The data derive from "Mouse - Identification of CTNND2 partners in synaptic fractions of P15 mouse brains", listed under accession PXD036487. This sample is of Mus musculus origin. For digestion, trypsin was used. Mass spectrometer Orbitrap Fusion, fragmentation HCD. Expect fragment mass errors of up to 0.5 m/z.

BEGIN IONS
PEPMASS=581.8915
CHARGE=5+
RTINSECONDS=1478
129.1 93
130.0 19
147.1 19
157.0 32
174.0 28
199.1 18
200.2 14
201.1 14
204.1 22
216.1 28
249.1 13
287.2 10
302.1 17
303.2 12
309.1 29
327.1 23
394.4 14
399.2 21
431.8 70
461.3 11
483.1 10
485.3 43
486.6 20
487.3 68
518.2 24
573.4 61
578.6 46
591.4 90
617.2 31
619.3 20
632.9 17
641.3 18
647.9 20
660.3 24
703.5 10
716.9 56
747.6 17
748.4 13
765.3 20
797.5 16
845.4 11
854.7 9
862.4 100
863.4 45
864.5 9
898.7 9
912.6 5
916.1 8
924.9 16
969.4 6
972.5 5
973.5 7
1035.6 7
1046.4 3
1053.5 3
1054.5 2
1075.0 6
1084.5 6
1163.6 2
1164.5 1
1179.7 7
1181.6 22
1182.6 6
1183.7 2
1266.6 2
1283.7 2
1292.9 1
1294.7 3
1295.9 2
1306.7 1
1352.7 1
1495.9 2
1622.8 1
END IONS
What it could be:
1. QSQAQSKPTTPEKAELPN[Deamidated]GDHAQSGLGK, probability 0.98
Elemental formula: C121H197N37O46; Calculated monoisotopic mass: 2904.4213 Da; Mass error: -0.1 ppm; Explained intensity: 47%; Bond coverage: 15 of 27; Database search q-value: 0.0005; Order not shown by the fragments: Q1-S2, Q3-K7, P8-T10, P11-E12, A14-E15, A22-Q23, S24-L26
Peak assignments: 129.1 is y1-H2O; 147.1 is y1; 199.1 is b2-NH3; 204.1 is y2; 216.1 is b2; 327.1 is b3-NH3; 399.2 is y8 2+; 461.3 is y5; 485.3 is y10 2+; 578.6 is p-H2O 5+; 591.4 is y12 2+; 617.2 is y18 3+; 647.9 is y13 2+; 660.3 is y7; 703.5 is y14-H2O 2+; 716.9 is y21 3+; 747.6 is y15 2+; 797.5 is y8; 854.7 is y25 3+ or b16-NH3 2+; 912.6 is y9; 916.1 is y18-H2O 2+; 924.9 is y18 2+; 969.4 is y10; 1075.0 is y21 2+; 1084.5 is y11; 1181.6 is y12; 1182.6 is y12 isotope; 1283.7 is b12; 1294.7 is y13; 1622.8 is y16